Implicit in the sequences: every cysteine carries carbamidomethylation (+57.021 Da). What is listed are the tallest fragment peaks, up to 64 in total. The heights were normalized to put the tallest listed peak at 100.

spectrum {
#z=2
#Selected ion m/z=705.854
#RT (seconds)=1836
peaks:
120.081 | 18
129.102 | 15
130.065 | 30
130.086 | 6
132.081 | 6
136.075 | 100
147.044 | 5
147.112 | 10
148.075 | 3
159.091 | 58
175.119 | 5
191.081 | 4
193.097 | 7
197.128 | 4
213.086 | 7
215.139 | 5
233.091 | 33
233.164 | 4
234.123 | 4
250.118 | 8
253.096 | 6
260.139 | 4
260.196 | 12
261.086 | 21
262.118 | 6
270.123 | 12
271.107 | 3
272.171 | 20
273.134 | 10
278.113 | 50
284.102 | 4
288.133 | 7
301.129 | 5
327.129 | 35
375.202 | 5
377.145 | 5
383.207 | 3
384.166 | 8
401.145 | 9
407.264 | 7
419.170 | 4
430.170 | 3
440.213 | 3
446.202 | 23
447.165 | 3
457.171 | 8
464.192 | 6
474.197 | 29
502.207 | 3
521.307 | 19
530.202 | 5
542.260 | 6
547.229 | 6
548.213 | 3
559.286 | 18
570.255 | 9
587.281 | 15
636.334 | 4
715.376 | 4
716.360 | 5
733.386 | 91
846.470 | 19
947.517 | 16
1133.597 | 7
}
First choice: YNWTIPDNFLK [0.99]
Modified residues: none; Chemical formula: C68H95N15O18; Bond coverage: 9 of 10; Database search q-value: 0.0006; Measured neutral mass: 1409.693 Da; Residues the ladder does not order: Y1-N2
Fragment annotation: 147.112 (y1) | 260.196 (y2) | 407.264 (y3) | 521.307 (y4) | 636.334 (y5) | 733.386 (y6) | 846.470 (y7) | 947.517 (y8) | 1133.597 (y9) | 278.113 (b2) | 464.192 (b3) | 129.102 (y1-18) | 130.086 (y1-17) | 715.376 (y6-18) | 716.360 (y6-17) | 261.086 (b2-17) | 447.165 (b3-17) | 547.229 (b4-18) | 548.213 (b4-17) | 250.118 (a2) | 197.128 (internal-TI-18) | 213.086 (internal-PD) | 215.139 (internal-TI) | 234.123 (internal-NF-28) | 260.139 (internal-WT-28) | 262.118 (internal-NF) | 270.123 (internal-WT-18) | 273.134 (internal-NW-28) | 288.133 (internal-WT) | 301.129 (internal-NW) | 327.129 (internal-PDN) | 375.202 (internal-NFL) | 377.145 (internal-DNF) | 440.213 (internal-IPDN) | 474.197 (internal-PDNF) | 587.281 (internal-PDNFL) | 120.081 (F immonium) | 136.075 (Y immonium) | 159.091 (W immonium)

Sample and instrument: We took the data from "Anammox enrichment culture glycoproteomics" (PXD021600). The study's record names Candidatus Kuenenia stuttgartensis and Candidatus Brocadia sapporoensis. Sample conditions: material: enrichment culture biomass. The proteins had been digested by trypsin. How were the spectra acquired? On Q Exactive, using HCD.